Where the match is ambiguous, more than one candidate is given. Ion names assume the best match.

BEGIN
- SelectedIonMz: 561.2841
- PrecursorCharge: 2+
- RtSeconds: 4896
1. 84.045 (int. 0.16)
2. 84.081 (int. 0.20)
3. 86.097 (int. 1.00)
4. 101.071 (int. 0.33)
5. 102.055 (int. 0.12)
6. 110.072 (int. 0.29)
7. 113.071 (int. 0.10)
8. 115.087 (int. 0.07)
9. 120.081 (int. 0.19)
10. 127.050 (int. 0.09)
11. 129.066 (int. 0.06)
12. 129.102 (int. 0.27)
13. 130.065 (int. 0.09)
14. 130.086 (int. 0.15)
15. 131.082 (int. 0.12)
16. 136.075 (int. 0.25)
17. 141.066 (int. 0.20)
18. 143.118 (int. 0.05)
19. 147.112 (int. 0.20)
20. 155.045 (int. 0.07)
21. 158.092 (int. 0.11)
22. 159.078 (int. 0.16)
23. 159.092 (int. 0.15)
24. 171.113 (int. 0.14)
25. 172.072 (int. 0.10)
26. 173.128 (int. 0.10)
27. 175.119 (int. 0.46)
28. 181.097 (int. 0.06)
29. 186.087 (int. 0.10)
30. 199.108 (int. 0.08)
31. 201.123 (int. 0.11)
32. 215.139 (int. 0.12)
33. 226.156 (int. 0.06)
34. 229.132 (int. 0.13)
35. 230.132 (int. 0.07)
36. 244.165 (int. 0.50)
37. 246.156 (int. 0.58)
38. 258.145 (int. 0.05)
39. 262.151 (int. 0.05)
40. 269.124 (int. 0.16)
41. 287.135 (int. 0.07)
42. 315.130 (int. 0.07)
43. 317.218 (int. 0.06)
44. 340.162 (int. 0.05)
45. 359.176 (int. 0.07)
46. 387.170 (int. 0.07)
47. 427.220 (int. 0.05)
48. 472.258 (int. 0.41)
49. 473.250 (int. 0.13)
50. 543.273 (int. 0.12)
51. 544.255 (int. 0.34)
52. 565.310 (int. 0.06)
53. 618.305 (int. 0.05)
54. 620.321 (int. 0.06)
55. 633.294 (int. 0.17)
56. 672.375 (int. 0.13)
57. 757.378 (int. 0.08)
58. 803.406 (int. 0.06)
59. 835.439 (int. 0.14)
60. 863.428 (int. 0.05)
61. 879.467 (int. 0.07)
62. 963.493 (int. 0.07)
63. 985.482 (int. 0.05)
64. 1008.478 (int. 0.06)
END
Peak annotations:
- y1+, 147.112
- y2+, 244.165
- y4+, 472.258
- y6+, 672.375
- y7+, 835.439
- y8+, 963.493
- b2+, 159.078
- b3+, 287.135
- y1-H2O+, 129.102
- y1-NH3+, 130.086
- y2-H2O+, 226.156
- y8-H2O++, 473.250
- b2-H2O+, 141.066
- b3-H2O+, 269.124
- b6-NH3+, 633.294
- a2+, 131.082
- imm Q-NH3, 84.045
- imm K-NH3, 84.081
- imm L/I, 86.097
- imm Q, 101.071
- imm Y, 136.075
Peptide call: GTQYSIPMPK (near certain)
PTMs: none | Monoisotopic mass: 1120.5587 Da | Precursor mass error: -4.5 ppm | Share of listed intensity explained: 50% | Backbone bonds with an ion: 6 of 9 | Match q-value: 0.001 | Observed mass: 1120.554 Da | Order not shown by the fragments: G1-T2, S5-I6, P7-M8

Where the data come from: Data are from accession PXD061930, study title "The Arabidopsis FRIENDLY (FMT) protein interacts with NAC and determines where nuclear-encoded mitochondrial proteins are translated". The sample was taken from Arabidopsis thaliana. The study asks which proteins are near the Arabidopsis FRIENDLY (FMT) protein during translation, using TurboID proximity labelling. Seedlings expressing Turbo-FMT or the Turbo-YFP control were labelled with biotin, with or without prior cycloheximide to block translation. Biotinylated proteins were purified and identified by LC-MS/MS. Experimental condition: material: seedlings; time: 8 days growth, 6 h biotin labelling; medium: liquid medium; extract: streptavidin-purified biotinylated proteins, on-bead trypsin digest. Proteolysis was carried out with trypsin. Data were collected on Q Exactive Plus.